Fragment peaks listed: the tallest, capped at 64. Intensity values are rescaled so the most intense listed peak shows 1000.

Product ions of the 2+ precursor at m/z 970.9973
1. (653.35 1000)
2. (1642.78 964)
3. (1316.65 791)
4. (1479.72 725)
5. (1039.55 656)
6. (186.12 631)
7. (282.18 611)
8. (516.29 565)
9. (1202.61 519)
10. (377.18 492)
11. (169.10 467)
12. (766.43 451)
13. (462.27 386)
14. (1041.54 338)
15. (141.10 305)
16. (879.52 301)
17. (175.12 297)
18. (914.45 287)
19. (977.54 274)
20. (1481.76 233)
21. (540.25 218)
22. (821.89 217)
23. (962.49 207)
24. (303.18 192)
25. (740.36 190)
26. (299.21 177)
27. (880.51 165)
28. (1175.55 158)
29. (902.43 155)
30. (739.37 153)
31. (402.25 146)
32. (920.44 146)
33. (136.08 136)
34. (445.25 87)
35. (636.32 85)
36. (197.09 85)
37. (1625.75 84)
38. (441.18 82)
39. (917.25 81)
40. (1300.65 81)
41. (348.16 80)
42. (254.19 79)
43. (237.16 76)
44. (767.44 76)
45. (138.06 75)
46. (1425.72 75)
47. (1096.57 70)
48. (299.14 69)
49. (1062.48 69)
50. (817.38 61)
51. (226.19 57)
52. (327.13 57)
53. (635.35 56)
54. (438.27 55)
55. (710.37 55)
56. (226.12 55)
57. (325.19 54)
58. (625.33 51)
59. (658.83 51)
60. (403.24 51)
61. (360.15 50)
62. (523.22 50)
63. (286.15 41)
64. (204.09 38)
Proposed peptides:
* IK(cam)YYNYC(cam)LIHNVQR	60%
* (cam)-IKYYNYC(cam)LIHNVQR	15%
The doubt is over which residue is modified.
Ion assignments, taking the likeliest candidate:
175.12 → y1
303.18 → y2
402.25 → y3
516.29 → y4
653.35 → y5
766.43 → y6
879.52 → y7
1039.55 → y8
1202.61 → y9
1316.65 → y10
658.83 → y10++
1479.72 → y11
740.36 → y11++
1642.78 → y12
821.89 → y12++
914.45 → y13++
299.21 → b2
462.27 → b3
625.33 → b4
739.37 → b5
902.43 → b6
1062.48 → b7
1175.55 → b8
1425.72 → b10
286.15 → y2-NH3
636.32 → y5-NH3
1625.75 → y12-NH3
282.18 → b2-NH3
445.25 → b3-NH3
523.22 → b7-NH3++
962.49 → prec-NH3++
299.14 → internal YY-CO
327.13 → internal YY
441.18 → internal YYN
136.08 → Y immonium

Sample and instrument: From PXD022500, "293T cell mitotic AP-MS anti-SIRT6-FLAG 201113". Organism of origin: Homo sapiens. The study asks how SIRT6 and the anaphase-promoting complex (APC/C) regulate each other during mitosis. HEK293T cells stably expressing FLAG-tagged SIRT6 or an empty vector were arrested in mitosis with paclitaxel, and anti-FLAG immunoprecipitates were analysed by affinity purification mass spectrometry to find SIRT6 interaction partners. The sample: strain: HEK293T; material: cells; treatment: paclitaxel (mitotic arrest); time: mitosis; medium: DMEM with 10% fetal bovine serum; extract: anti-FLAG immunoprecipitation, in-gel digest. Proteolysis: trypsin. Acquired on Q Exactive HF with HCD.